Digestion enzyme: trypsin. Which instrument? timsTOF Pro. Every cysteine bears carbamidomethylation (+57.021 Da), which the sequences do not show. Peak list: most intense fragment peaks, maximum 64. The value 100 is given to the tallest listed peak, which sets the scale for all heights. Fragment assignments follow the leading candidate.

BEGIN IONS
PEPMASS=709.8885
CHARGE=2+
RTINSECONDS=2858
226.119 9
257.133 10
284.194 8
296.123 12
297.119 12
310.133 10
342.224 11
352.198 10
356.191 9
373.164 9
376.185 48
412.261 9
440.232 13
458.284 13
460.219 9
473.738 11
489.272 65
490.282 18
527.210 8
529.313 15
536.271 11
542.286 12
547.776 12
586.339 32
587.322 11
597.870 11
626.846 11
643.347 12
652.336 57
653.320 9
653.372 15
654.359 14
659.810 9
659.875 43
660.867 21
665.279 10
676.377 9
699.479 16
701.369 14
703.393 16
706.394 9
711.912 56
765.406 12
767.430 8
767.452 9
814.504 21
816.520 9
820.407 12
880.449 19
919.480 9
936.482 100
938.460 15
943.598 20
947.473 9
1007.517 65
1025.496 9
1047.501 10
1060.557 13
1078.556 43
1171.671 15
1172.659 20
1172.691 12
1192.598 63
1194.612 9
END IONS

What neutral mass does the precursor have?
In daltons, 1417.762, from (m/z − 1.00728) × 2.

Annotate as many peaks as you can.
m/z 376.19: y3
m/z 489.27: y4
m/z 652.34: y5
m/z 765.41: y6
m/z 440.23: y7²⁺
m/z 936.48: y8
m/z 1007.52: y9
m/z 1078.56: y10
m/z 1192.60: y11
m/z 412.26: b4
m/z 654.36: b7
m/z 767.43: b8
m/z 1060.56: y10-H2O
m/z 701.37: parent-NH3²⁺
m/z 356.19: AGNL internal

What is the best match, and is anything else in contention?
LINAAGNLYLNDK, 0.99

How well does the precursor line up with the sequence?
The m/z should be 709.8855 in theory, so the error is +4.2 ppm.

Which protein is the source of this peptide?
Multifunctional fusion protein (XAT740_LOCUS9194, A0A814B429, Adineta ricciae), residues 485 to 497; the same sequence is also encoded elsewhere (other genes: 4).

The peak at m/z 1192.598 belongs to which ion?
The peak at m/z 1192.598 comes from y11, that is, the last 11 residues (NAAGNLYLNDK), charge 1+.